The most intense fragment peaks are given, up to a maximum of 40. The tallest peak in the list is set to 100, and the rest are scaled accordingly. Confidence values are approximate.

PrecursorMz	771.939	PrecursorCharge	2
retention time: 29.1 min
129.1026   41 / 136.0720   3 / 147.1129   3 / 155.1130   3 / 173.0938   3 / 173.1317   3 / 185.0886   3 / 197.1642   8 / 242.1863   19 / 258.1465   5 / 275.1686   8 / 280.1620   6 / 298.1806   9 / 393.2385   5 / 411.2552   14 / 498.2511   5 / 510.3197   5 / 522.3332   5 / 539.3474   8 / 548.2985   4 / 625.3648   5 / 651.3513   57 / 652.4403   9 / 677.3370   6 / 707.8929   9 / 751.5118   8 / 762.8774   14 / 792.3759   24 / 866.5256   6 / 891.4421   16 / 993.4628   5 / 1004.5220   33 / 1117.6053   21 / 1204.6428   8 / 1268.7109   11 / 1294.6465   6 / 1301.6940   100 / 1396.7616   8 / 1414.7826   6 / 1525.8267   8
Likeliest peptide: KLPSILVDESSVQK (confidence 0.99)
Formula: C68H119N17O23 | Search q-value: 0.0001 | From protein: Proteasome subunit alpha type (CEY00_Acc26832, A0A2R6PUP9) | Order taken from the database: S10-V12
Peak labels:
129.1026 → y1-H2O
147.1129 → y1
242.1863 → b2
258.1465 → y2-NH3
275.1686 → y2
522.3332 → b5-NH3
539.3474 → b5
548.2985 → y5
651.3513 → y12++
652.4403 → b6
677.3370 → y6
707.8929 → y13++
751.5118 → b7
792.3759 → y7
866.5256 → b8
891.4421 → y8
1004.5220 → y9
1117.6053 → y10
1204.6428 → y11
1268.7109 → b12
1301.6940 → y12
1396.7616 → b13
1414.7826 → y13

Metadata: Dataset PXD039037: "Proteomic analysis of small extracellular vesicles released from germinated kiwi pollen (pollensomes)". The sample under study is from Actinidia chinensis. The sample: material: extracellular vesicles from pollen; treatment: germinated pollen; medium: germination medium (10% sucrose, boric acid, calcium nitrate). For digestion, trypsin was used. Instrument: TripleTOF 6600.